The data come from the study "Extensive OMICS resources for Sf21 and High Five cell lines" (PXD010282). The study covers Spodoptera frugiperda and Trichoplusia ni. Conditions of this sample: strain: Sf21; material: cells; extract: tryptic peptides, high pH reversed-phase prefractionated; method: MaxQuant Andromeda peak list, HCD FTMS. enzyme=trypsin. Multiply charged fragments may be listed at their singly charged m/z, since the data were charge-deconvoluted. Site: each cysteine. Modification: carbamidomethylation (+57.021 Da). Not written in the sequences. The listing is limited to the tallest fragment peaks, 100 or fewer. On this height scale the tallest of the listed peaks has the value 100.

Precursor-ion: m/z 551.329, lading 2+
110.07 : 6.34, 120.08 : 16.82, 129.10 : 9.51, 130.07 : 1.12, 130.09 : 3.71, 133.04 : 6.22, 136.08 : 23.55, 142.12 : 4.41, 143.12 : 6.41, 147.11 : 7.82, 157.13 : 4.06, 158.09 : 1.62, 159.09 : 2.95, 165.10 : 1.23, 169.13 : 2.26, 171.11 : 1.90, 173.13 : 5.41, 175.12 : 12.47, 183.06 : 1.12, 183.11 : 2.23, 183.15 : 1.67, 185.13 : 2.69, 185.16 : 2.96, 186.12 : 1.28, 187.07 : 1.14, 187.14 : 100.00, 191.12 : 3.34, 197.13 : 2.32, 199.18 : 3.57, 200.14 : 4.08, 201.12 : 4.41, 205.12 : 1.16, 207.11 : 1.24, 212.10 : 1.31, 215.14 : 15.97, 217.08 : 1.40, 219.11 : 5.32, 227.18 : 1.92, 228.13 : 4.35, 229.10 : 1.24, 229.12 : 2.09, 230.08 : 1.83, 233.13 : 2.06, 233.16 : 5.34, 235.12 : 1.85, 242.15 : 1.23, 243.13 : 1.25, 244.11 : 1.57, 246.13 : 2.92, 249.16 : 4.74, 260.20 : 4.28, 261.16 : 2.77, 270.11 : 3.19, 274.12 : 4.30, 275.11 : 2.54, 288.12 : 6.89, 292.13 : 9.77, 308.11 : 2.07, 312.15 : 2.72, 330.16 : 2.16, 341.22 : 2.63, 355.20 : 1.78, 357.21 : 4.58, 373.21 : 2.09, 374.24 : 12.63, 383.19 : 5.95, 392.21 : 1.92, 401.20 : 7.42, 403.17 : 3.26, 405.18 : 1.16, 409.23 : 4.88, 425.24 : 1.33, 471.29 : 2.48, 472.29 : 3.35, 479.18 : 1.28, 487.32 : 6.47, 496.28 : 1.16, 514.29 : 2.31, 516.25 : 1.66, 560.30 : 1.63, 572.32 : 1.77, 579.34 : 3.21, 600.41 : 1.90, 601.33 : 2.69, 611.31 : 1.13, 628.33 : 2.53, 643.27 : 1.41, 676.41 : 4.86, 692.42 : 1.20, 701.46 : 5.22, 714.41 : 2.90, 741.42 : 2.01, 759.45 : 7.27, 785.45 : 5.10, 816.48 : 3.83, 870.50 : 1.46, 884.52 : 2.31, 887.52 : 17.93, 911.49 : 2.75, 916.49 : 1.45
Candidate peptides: {"TIADTLINLK": "99%"}
Mods: none
Chemical formula: C49H88N12O16
Calculated mass: 1100.6441 Da
Explained intensity: 51%
Measured neutral mass: 1100.643 Da
Residues whose order the peaks leave open: T1-I2
Assignments:
147.11	y(1)
260.20	y(2)
374.24	y(3)
487.32	y(4)
600.41	y(5)
701.46	y(6)
816.48	y(7)
887.52	y(8)
215.14	b(2)
401.20	b(4)
129.10	y(1)-H2O
130.09	y(1)-NH3
357.21	y(3)-NH3
197.13	b(2)-H2O
383.19	b(4)-H2O
187.14	a(2)
373.21	a(4)
157.13	int IA-CO
185.13	int IA
187.07	int AD
199.18	int LI-CO
200.14	int IN-CO
217.08	int DT
227.18	int LI
228.13	int IN
270.11	int ADT-H2O
288.12	int ADT
330.16	int DTL
341.22	int LIN